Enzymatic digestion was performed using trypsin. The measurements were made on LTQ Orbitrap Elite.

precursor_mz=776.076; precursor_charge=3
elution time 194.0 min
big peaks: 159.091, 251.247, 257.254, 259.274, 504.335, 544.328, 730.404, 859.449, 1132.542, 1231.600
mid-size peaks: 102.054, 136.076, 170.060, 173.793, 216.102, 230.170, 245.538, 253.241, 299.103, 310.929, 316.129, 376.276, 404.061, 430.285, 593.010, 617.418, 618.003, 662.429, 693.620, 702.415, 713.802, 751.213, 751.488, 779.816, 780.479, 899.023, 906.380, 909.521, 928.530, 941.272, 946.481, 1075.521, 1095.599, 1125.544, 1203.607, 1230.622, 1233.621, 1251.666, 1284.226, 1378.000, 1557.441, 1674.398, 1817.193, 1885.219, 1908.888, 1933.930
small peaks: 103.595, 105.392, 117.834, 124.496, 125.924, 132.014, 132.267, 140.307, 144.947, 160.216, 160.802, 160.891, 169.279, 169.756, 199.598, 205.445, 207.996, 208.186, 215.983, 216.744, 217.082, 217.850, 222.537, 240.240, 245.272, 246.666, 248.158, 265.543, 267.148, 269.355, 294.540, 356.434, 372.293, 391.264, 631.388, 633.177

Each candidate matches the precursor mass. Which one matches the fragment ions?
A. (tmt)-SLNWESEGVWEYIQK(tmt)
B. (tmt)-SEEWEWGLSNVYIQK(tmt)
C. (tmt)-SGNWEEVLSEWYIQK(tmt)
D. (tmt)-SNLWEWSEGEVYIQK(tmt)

Choice A ((tmt)-SLNWESEGVWEYIQK(tmt)). b and y ions matched to peaks: 14 for A, 4 for B, 6 for C and 8 for D.

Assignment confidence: secure, 99%
Labelled peaks: b8 = 1132.542; y2 = 504.335; b5 = 859.449; imm. W = 159.091; b3 = 544.328; b4 = 730.404; b9 = 1231.600; y3 = 617.418; y4 = 780.479; b7 = 1075.521; y1 = 376.276; whole tag = 230.170; y6 = 1095.599; b6 = 946.481; y5 = 909.521; imm. Y = 136.076; imm. E = 102.054; WE internal = 316.129; a4 = 702.415; b2 = 430.285; ES internal = 217.082